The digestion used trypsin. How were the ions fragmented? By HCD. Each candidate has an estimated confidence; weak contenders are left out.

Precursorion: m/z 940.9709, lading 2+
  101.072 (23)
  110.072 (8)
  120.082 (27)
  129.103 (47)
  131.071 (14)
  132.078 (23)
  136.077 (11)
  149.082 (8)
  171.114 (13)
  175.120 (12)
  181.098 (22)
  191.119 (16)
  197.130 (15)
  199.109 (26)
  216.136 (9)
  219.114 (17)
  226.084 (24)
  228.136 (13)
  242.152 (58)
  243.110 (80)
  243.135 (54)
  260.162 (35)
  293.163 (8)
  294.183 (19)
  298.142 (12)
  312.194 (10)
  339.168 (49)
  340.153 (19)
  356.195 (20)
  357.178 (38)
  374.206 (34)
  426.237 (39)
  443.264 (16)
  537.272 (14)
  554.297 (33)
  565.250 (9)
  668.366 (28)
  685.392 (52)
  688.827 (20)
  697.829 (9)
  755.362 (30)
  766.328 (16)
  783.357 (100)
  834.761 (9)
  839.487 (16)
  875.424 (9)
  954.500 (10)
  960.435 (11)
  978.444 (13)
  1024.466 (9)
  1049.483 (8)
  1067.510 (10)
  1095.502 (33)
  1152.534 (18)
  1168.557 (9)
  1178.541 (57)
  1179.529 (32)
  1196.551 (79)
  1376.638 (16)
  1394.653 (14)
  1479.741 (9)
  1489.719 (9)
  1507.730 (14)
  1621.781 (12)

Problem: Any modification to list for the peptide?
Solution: No.

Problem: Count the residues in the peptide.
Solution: Length: 18 residues.

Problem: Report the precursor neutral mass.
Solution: With 1.00728 as the proton mass, (m/z − 1.00728) × 2 = 1879.927 Da.

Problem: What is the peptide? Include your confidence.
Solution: FAGQNQHPSGATPTLNQL (99%)

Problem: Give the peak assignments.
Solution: immonium Q 101.072, immonium H 110.072, immonium F 120.082, TP-CO internal 171.114, TP-H2O internal 181.098, a2 191.119, TP internal 199.109, b2 219.114, LN internal 228.136, y2-H2O 242.152, QN internal 243.110, y2-NH3 243.135, y2 260.162, PTL-H2O internal 294.183, PTL internal 312.194, y3-H2O 356.195, y3-NH3 357.178, y3 374.206, PTLN internal 426.237, PTLNQ internal 554.297, y6-NH3 668.366, y6 685.392, b14-H2O 2+ 688.827, b14 2+ 697.829, a7 755.362, b7-NH3 766.328, b7 783.357, b17 2+ 875.424, b10 1024.466, a11 1067.510, b11 1095.502, a12 1168.557, b12-H2O 1178.541, b12-NH3 1179.529, b12 1196.551, b14-H2O 1376.638, b14 1394.653, a15 1479.741, b15-H2O 1489.719, b15 1507.730, b16 1621.781

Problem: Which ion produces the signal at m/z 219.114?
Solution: m/z 219.114 is identified as b2, representing the first 2 residues (FA), charge 1+.

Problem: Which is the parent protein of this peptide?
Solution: AT-rich interactive domain-containing protein 1B (ARID1B, Q8NFD5), residues 488 to 505.

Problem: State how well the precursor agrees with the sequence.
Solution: Theoretical m/z = 940.9661, thus error = +5.1 ppm.

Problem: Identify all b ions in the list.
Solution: b2, b7, b10, b11, b12, b14, b15, b16 and b17.